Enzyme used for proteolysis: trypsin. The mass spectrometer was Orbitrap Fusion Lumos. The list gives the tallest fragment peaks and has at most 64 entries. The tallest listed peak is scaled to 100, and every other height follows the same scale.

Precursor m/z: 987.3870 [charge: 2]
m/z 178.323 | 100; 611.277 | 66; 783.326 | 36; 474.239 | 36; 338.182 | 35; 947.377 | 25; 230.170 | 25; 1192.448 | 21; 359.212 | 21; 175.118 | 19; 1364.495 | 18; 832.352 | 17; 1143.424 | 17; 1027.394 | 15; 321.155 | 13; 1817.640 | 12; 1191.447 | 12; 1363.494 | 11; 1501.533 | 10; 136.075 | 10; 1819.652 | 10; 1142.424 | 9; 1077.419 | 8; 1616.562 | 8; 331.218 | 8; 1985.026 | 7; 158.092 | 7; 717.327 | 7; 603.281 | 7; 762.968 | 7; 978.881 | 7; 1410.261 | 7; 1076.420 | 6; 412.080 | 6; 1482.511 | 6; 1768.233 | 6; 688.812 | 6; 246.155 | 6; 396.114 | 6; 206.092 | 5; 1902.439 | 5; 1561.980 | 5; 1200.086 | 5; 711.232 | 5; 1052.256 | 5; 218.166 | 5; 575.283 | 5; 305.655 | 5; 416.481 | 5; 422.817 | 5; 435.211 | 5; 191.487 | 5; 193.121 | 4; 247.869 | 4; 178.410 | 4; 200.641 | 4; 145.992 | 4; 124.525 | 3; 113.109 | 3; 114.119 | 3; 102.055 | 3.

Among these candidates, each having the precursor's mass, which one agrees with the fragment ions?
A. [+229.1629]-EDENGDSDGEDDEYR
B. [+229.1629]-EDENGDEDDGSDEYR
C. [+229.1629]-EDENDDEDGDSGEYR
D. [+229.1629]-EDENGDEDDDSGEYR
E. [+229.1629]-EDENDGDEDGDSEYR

Answer: C, [+229.1629]-EDENDDEDGDSGEYR. How many b and y ions does each candidate match? 6 for A, 6 for B, 15 for C, 8 for D and 8 for E.

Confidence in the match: 0.99
Peak identities:
- immonium E, 102.055
- immonium Y, 136.075
- y1-NH3+, 158.092
- y1+, 175.118
- intact tag, 230.170
- y2-NH3+, 321.155
- a1+, 331.218
- y2+, 338.182
- b1+, 359.212
- b2+, 474.239
- a3+, 575.283
- b3+, 603.281
- y5+, 611.277
- b4+, 717.327
- y7+, 783.326
- b5+, 832.352
- b6+, 947.377
- p-NH3++, 978.881
- y9+, 1027.394
- b7+, 1076.420
- y10+, 1142.424
- b8+, 1191.447
- b10+, 1363.494
- y13-H2O+, 1482.511